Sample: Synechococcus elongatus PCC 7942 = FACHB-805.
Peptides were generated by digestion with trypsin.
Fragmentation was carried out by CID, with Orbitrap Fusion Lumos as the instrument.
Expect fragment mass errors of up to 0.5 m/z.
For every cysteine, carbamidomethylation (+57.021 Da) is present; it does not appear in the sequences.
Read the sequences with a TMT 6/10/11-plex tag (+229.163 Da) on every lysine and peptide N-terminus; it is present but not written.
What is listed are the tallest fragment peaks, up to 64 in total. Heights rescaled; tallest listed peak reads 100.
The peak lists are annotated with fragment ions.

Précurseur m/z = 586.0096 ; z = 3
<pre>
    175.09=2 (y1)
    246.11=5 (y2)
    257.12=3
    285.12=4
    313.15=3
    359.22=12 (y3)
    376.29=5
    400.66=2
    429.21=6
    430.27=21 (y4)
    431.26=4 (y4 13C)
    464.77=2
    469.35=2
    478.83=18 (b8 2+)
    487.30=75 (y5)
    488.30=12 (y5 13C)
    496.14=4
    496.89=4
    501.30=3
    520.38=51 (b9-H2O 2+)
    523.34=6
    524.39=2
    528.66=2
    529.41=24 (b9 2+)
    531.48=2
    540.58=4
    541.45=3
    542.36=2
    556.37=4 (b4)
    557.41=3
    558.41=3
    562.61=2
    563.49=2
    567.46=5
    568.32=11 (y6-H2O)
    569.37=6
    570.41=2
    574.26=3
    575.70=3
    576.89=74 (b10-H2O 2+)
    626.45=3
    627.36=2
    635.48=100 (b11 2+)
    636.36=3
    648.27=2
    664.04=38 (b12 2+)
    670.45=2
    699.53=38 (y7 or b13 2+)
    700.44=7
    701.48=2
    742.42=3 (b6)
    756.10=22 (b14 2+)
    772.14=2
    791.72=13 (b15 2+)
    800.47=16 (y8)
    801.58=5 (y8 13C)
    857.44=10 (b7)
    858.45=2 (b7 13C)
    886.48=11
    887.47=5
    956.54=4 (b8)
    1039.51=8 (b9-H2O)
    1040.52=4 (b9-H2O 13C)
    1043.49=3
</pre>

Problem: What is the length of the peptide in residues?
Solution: Its length is 16 residues.

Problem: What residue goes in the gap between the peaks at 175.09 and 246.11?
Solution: The residue matching the gap of 71.02 is alanine (A), residue mass 71.04.

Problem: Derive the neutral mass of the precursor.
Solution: 1755.007 Da [(m/z − 1.00728) × 3].

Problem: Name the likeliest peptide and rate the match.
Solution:
1) AIAAADDVTLVGAIAR | high

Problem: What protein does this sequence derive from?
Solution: 4-hydroxy-tetrahydrodipicolinate reductase (dapB, Q31LA3), residues 23 to 38 (not unique: other genes encoding it, 1).

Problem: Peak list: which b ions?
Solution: b4, b6, b7, b8, b9, b11, b12, b14 and b15.

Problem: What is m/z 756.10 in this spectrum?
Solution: The peak at m/z 756.10 belongs to b14 2+, i.e. the first 14 residues (AIAAADDVTLVGAI), charge 2+.

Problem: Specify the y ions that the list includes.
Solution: y1, y2, y3, y4, y5 and y8.